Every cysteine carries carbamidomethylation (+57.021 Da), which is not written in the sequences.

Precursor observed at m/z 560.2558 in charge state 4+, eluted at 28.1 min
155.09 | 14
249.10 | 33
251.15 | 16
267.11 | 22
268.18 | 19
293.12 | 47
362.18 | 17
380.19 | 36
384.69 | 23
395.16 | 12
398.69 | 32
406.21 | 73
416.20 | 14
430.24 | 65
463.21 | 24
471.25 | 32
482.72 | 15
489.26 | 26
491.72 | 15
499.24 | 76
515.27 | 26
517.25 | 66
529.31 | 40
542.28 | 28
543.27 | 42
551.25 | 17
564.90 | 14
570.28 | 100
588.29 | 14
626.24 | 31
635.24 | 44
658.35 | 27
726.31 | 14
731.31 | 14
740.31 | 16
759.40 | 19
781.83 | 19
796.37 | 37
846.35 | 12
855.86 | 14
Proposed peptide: EHLHAPEEGSSGPLTEVGTPR and a calcium ion in place of two protons (+37.947 Da), position not fixed by the fragments, 40%
Observed mass: 2236.994 Da
Assignments: 430.24: y4+; 529.31: y5+; 658.35: y6+; 759.40: y7+; 267.11: b2+; 380.19: b3+; 517.25: b4+; 588.29: b5+; 635.24: b12++; 740.31: b14++; 249.10: b2-H2O+; 362.18: b3-H2O+; 499.24: b4-H2O+; 570.28: b5-H2O+; 796.37: b7-H2O+; 398.69: b7-H2O++; 626.24: b12-H2O++; 731.31: b14-H2O++; 781.83: b15-H2O++; 846.35: b16-H2O++; 489.26: a4+; 251.15: int(HL)

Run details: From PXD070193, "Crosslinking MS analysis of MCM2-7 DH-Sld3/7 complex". This sample is of Saccharomyces cerevisiae origin. Crosslinking mass spectrometry was used to check the 3D organisation of the phosphorylated MCM2-7 double hexamer bound to Sld3-Sld7, especially the flexible Sld3/7 regions, in support of cryo-EM models. A single BS3-crosslinked preparation was digested and fractionated by size exclusion chromatography, and each fraction was analysed by LC-MS/MS, with some fractions injected twice. The digesting enzyme was trypsin. Spectra from Orbitrap Fusion Lumos.